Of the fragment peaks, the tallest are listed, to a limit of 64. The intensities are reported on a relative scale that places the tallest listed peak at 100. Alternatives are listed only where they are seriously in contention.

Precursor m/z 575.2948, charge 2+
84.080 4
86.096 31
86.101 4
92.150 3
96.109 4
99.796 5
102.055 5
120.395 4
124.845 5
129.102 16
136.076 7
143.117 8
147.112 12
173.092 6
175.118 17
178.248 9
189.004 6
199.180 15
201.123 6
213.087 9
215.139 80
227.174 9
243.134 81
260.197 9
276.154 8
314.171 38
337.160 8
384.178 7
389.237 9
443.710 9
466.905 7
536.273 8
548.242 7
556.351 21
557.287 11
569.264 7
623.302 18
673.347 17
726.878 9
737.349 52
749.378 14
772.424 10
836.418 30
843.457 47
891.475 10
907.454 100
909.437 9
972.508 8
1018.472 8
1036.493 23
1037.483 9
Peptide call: LEAVNSM[Oxidation]IEK
Probability correct: 99%
Alternatives: none
Molecular formula: C48H84N12O18S
Calculated monoisotopic mass: 1148.5747 Da
Explained intensity: 68%
Backbone bonds with an ion: 9 of 9
Precursor neutral mass: 1148.575 Da
Order not fixed by the main ion series: none
Fragment assignments: 907.454: y8 | 243.134: b2 | 215.139: a2 | 737.349: y6 | 843.457: y8-CH4SO | 314.171: b3 | 86.096: imm(L/I) | 836.418: y7 | 1036.493: y9 | 623.302: y5 | 673.347: y6-CH4SO | 129.102: y1-H2O | 147.112: y1 | 389.237: y3 | 276.154: y2 | 1018.472: y9-H2O | 536.273: y4 | 102.055: imm(E) | 84.080: imm(K-NH3)

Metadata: Conditions of this sample: organism: Saccharomyces cerevisiae. enzyme=trypsin. Ion dissociation was performed by HCD.